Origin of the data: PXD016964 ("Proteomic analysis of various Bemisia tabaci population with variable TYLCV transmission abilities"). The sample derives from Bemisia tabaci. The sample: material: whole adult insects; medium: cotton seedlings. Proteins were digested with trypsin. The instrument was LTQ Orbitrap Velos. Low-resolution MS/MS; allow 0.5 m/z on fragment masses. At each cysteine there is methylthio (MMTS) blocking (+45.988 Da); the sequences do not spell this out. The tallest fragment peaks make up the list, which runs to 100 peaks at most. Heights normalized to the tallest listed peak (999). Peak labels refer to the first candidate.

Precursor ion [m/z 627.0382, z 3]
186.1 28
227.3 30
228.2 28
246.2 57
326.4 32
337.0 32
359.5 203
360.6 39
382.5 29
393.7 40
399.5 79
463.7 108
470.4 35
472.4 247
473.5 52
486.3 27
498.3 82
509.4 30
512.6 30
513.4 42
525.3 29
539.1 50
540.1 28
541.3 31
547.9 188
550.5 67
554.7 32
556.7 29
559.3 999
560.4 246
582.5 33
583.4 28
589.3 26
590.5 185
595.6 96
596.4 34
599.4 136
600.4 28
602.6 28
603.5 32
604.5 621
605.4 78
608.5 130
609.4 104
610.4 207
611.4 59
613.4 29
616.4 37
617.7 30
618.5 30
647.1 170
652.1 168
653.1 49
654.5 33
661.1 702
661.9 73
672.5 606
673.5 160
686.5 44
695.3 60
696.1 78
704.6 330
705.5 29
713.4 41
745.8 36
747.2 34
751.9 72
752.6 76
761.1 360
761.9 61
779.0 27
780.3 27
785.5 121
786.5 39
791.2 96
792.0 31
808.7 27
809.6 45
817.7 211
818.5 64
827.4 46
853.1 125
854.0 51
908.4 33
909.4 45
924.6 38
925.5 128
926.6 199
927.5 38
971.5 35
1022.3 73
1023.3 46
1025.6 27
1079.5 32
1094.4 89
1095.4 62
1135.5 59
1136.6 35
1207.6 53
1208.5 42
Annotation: 246.2: y2, 472.4: y4, 559.3: y5, 672.5: y6, 785.5: y7, 486.3: y9^2, 791.2: y15^2, 186.1: b2, 509.4: b5, 608.5: b6, 547.9: b11^2, 604.5: b12^2, 661.1: b13^2, 704.6: b14^2, 761.1: b15^2, 817.7: b16^2, 853.1: b17^2, 590.5: b6-18, 595.6: b12-18^2, 652.1: b13-18^2, 473.5: y4 iso1, 560.4: y5 iso1, 673.5: y6 iso1, 786.5: y7 iso1
Best candidate: GKLPLVNDAGELISLIAR, probability 99%
PTMs: none
Calculated mass: 1878.0938 Da
Matched intensity: 58%
Protein match: Inosine-5'-monophosphate dehydrogenase (BEMITA_LOCUS347, A0A7S5HG01)
Protein's organism: Bemisia tabaci
Residues whose order the peaks leave open: G1-K2, P4-L5, N7-A9, G10-E11